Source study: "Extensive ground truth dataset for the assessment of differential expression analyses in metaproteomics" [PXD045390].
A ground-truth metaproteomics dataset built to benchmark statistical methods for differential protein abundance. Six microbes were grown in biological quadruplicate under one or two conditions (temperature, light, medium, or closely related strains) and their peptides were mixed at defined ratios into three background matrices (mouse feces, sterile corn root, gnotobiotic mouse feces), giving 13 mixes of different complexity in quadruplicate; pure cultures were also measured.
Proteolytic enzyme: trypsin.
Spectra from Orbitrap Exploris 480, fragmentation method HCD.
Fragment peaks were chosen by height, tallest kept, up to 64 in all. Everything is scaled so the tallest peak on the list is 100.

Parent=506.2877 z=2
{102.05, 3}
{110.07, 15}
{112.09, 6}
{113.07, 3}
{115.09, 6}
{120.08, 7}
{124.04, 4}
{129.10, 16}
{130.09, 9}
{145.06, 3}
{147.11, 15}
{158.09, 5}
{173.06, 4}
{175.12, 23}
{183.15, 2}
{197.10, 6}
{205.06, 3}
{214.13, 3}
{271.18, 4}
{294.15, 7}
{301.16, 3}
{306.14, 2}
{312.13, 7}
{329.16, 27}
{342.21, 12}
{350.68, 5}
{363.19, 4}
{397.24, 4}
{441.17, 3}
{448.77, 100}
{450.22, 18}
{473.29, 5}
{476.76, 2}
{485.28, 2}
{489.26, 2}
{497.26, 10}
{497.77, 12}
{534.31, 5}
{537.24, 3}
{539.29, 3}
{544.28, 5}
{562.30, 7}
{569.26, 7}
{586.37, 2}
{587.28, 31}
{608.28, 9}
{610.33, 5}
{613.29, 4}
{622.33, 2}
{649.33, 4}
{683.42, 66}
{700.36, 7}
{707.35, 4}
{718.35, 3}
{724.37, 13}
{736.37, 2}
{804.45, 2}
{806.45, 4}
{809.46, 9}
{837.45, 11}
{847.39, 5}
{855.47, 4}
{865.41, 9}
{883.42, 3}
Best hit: DGRPIANLR - 0.65 or DGRPIANIR - 0.30
The I/L forms fit the peaks equally well.
Measured neutral mass: 1010.561 Da
Explained peaks for the leading candidate: 175.12 [y1], 473.29 [y4], 586.37 [y5], 683.42 [y6], 342.21 [y6 2+], 448.77 [y8 2+], 173.06 [b2], 329.16 [b3], 539.29 [b5], 610.33 [b6], 724.37 [b7], 837.45 [b8], 158.09 [y1-NH3], 271.18 [y2-NH3], 312.13 [b3-NH3], 707.35 [b7-NH3], 145.06 [a2], 301.16 [a3], 809.46 [a8], 497.77 [precursor-NH3 2+], 214.13 [int(GR)], 112.09 [imm(R-NH3)]